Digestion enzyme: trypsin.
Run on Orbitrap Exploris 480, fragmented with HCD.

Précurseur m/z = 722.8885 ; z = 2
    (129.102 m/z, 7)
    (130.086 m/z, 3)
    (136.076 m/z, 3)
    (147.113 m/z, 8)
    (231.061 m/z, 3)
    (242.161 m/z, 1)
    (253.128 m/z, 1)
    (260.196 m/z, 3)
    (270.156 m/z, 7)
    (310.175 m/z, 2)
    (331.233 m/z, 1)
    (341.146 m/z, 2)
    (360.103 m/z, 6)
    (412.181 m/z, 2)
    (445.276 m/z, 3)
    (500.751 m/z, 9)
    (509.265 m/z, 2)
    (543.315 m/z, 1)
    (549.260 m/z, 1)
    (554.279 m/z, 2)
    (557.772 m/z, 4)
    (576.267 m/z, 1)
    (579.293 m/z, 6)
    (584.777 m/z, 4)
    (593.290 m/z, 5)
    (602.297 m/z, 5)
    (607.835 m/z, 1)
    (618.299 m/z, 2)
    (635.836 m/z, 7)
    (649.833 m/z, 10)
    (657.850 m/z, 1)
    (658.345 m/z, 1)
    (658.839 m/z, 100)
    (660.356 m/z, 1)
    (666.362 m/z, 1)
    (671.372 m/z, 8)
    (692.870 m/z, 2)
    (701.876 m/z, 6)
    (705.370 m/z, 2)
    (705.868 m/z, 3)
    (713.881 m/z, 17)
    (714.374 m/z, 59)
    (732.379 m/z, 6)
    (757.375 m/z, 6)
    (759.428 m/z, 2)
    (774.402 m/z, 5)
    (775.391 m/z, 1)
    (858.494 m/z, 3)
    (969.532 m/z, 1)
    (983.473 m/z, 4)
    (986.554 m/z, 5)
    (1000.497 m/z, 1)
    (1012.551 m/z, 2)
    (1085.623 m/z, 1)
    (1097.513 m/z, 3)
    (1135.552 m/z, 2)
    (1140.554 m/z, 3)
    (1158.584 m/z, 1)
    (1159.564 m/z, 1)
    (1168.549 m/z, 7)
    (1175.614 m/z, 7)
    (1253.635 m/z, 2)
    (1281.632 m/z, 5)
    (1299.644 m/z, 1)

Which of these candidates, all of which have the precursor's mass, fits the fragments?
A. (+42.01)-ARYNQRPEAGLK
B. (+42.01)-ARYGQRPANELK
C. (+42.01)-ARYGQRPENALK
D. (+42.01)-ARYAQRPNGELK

Which one? C, (+42.01)-ARYGQRPENALK.

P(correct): 0.99
Fragment ions:
  129.102 y(1)-18
  130.086 y(1)-17
  136.076 imm(Y)
  147.113 y(1)
  242.161 a(2)
  253.128 b(2)-17
  260.196 y(2)
  270.156 b(2)
  331.233 y(3)
  341.146 int. PEN
  412.181 int. PENA
  445.276 y(4)
  500.751 b(8)^2+
  549.260 b(9)-17^2+
  557.772 b(9)^2+
  584.777 b(10)-17^2+
  593.290 b(10)^2+
  618.299 b(5)
  649.833 b(11)^2+
  657.850 y(11)-17^2+
  666.362 y(11)^2+
  671.372 y(6)
  713.881 precursor-18^2+
  714.374 precursor-17^2+
  757.375 b(6)-17
  774.402 b(6)
  983.473 b(8)-17
  1000.497 b(8)
  1012.551 y(9)
  1097.513 b(9)-17
  1158.584 y(10)-17
  1168.549 b(10)-17
  1175.614 y(10)
  1281.632 b(11)-17